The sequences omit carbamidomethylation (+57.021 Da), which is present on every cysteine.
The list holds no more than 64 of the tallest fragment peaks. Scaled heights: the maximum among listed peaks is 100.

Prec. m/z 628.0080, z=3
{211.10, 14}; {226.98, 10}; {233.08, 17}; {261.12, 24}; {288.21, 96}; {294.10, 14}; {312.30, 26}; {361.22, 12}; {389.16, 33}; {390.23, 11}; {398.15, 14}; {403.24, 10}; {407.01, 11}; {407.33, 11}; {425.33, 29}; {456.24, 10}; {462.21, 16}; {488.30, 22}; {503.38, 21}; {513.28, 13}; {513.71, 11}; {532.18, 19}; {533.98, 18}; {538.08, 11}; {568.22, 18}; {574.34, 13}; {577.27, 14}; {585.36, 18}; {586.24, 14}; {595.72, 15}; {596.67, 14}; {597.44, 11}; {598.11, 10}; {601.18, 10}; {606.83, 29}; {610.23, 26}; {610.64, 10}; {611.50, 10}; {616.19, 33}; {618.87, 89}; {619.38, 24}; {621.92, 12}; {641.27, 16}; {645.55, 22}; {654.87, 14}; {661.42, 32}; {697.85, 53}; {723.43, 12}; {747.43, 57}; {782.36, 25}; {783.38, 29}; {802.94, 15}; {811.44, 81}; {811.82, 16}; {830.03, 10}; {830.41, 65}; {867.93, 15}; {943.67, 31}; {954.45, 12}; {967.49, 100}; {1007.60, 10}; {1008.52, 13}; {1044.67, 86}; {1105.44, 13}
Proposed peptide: M(+15.99)LQVLQLEHLSALSQR
Assignment confidence: high
Calculated monoisotopic mass: 1881.0142 Da
Precursor error: -6.4 ppm
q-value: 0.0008
Protein match: MIR domain-containing protein (AB1Y20_000761, A0AB34K5R9)
Organism: Prymnesium parvum
Observed mass: 1881.002 Da
Order taken from the database: M1-L2, L5-Q6, L7-E8, H9-L10, S14-R16
Fragment matches:
811.44,y14^2
697.85,y12^2
389.16,b3
661.42,y6
261.12,b2
488.30,b4
503.38,y4
233.08,a2
654.87,b11^2
577.27,y10^2
574.34,y5
361.22,a3
390.23,y3
611.50,b10^2
456.24,y8^2

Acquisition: Sample: Prymnesium parvum. Conditions of this sample: strain: 12B1; material: lyophilized cell pellet; extract: tryptic peptides (urea/SDS lysate). The digest was prepared with trypsin. Instrument and fragmentation method: Orbitrap Fusion, CID. Fragment masses are of low resolution, good to about 0.5 m/z.